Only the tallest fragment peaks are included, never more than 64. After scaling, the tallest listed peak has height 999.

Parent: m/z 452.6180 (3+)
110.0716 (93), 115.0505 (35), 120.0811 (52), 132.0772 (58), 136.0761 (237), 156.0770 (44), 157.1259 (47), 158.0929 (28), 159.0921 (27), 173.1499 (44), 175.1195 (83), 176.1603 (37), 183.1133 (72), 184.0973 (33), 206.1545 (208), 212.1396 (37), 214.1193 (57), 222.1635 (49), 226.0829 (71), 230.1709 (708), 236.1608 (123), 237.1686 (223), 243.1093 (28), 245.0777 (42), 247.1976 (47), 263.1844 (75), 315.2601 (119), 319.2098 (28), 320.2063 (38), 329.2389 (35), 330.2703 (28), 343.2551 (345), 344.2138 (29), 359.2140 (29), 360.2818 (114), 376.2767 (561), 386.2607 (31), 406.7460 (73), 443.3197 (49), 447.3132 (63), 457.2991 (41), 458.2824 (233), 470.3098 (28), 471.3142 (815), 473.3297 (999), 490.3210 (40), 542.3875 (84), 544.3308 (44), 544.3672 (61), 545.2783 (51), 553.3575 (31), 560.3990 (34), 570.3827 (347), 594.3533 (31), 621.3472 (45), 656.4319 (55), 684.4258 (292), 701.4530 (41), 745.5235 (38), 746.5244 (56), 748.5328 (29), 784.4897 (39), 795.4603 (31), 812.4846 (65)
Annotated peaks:
- 214.1193: int VN
- 230.1709: tag ion
- 237.1686: y2^2
- 243.1093: int NQ
- 315.2601: a1
- 343.2551: b1
- 376.2767: y1
- 443.3197: a2
- 471.3142: b2
- 473.3297: y2
- 542.3875: a3
- 544.3672: y3
- 553.3575: b3-17
- 570.3827: b3
- 656.4319: a4
- 684.4258: b4
- 784.4897: a5
- 795.4603: b5-17
- 812.4846: b5
Top hit: (+229.16)-IQVNQAPK(+229.16)
ID confidence: 99%
Formula: C55[13C]8H108N14[15N]2O16; Theoretical neutral mass: 1354.8338 Da; Matched intensity: 64%; Observed mass: 1354.832 Da; Order not fixed by the main ion series: none

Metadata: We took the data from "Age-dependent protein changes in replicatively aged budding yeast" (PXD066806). Source species: Saccharomyces cerevisiae. Conditions of this sample: strain: BY4743 (diploid); material: isolated nuclei. The proteins underwent trypsin digestion. Recorded on Q Exactive.